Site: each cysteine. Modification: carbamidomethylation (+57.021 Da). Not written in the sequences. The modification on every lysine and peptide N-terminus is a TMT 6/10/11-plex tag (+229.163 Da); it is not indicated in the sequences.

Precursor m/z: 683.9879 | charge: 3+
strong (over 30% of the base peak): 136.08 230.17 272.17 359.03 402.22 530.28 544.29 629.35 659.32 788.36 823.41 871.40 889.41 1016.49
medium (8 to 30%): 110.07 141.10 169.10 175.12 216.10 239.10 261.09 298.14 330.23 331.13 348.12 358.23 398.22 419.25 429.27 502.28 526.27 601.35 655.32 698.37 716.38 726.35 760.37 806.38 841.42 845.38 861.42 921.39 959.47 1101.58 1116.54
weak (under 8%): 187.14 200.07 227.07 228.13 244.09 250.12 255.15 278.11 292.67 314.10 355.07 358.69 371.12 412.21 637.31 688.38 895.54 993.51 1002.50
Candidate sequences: {"GDQVSQN(+0.98)GLPAEQGS(+79.97)PR": "95%"}
Molecular formula: C78[13C]4H134N24[15N]O34P | Monoisotopic mass: 2048.9367 Da | Error: +2.5 ppm | Matched intensity: 54% | Bond coverage: 9 of 16 | From protein: Spectrin beta chain, non-erythrocytic 1 (Sptbn1, Q62261) | Taxon: Mus musculus | Stretches of unproven order: G1-D2, Q6-N7, P10-S15
Ions assigned:
int(PA-CO) 141.10
int(PA) 169.10
y1 175.12
int(SQ) 216.10
int(QV) 228.13
intact tag 230.17
int(DQ) 244.09
y2-NH3 255.15
y2 272.17
int(PAE) 298.14
int(SQN(+0.98)) 331.13
y4-H3PO4 398.22
b2 402.22
y8-H3PO4++ 412.21
a3 502.28
y5-H3PO4 526.27
b3 530.28
a4 601.35
b4 629.35
y6-H3PO4 655.32
a5 688.38
b5-H2O 698.37
b5 716.38
y7-H3PO4 726.35
y8-H3PO4 823.41
y8 921.39
b7 959.47
y10-H3PO4 993.51
b8 1016.49

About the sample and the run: The sample was obtained from Mus musculus. Experimental condition: strain: C57BL/6J; material: pancreatic islets.